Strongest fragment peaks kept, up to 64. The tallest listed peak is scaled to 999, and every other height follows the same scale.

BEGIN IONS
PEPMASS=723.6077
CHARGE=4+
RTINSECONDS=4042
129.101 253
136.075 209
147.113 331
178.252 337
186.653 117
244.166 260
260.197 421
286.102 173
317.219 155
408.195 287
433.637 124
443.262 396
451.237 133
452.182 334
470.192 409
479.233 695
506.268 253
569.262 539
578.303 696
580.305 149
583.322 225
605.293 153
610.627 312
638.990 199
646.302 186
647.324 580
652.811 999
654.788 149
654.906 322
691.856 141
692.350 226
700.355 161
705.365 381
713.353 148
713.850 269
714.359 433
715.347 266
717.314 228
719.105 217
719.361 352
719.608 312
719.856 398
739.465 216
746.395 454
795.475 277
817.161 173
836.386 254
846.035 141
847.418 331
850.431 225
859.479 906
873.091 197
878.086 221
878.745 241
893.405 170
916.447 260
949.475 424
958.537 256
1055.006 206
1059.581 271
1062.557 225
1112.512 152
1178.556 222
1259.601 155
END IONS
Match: KPTNTLQGTNHAYHEHILNTDMDLK, 90%
Mods: none
Chemical formula: C124H195N37O41S
Precursor mass error: -0.5 ppm
Matched intensity: 25%
Measured neutral mass: 2890.402 Da
Fragment assignments: y8 949.475; y2 260.197; p-NH3++++ 2nd isotope 719.856; p-NH3++++ 719.361; y1 147.113; p-NH3++++ isotope 719.608; b16+++ 610.627; b13++ 713.850; y7 836.386; y1-H2O 129.101; y4 506.268; y9 1062.557; b23+++ 878.086; p-H2O++++ 719.105; immonium Y 136.075; y18++ 1055.006

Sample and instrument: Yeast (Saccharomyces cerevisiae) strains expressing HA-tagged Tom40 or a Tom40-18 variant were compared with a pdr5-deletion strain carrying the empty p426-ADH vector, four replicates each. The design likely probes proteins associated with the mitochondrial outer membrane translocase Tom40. Sample details: organism: Saccharomyces cerevisiae. The protease used was trypsin. Method used for fragmentation: HCD.